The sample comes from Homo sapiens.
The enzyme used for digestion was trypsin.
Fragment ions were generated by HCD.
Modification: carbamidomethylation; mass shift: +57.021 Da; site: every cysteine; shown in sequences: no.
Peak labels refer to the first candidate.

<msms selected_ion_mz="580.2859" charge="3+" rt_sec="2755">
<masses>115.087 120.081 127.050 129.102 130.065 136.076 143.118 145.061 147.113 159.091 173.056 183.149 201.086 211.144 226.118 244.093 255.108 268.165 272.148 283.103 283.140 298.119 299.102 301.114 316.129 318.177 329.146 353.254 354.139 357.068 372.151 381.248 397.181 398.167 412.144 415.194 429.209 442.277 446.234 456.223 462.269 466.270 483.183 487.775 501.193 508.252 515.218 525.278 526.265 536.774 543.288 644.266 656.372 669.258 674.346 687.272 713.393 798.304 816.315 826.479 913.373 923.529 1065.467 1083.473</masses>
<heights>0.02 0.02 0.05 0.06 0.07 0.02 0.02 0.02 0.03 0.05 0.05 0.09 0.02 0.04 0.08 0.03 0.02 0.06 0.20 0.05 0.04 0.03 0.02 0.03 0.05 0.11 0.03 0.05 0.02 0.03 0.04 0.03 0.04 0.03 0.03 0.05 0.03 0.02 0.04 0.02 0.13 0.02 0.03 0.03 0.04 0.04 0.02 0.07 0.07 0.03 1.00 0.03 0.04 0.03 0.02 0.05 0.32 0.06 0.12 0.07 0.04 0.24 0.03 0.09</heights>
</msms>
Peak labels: y1 +K at 147.113, y3 +GN at 318.177, y4 +Q at 446.234, y5 +P at 543.288, y5^2 at 272.148, y6 +I at 656.372, y7 +G at 713.393, y8 +L at 826.479, y9 +P at 923.529, y9^2 at 462.269, b2 +GD at 173.056, b3 +A at 244.093, b4 +G at 301.114, b5 +A at 372.151, b6 +E at 501.193, b7 +W at 687.272, b8 +E at 816.315, b9 +P at 913.373, b11 +LG at 1083.473, y1-H2O at 129.102, y4-NH3 at 429.209, y5-NH3 at 526.265, b4-H2O at 283.103, b5-H2O at 354.139, b6-H2O at 483.183, b7-H2O at 669.258, b8-H2O at 798.304, b11-H2O at 1065.467, a2 at 145.061, internal PL-CO at 183.149, internal AE at 201.086, internal PL at 211.144, internal PQ at 226.118, internal PLG at 268.165, internal PQG at 283.140, internal EW-H2O at 298.119, internal EW at 316.129, internal AGAE at 329.146, internal PLGI at 381.248, internal PQGN at 397.181, immonium W at 159.091
Assignment: GDAGAEWEPLGIPQGNK - very high
Chemical formula: C76H115N21O26
Error: +2.1 ppm
Bonds covered: 14 of 16
Protein's organism: Homo sapiens
Order not fixed by the main ion series: G1-D2, G15-N16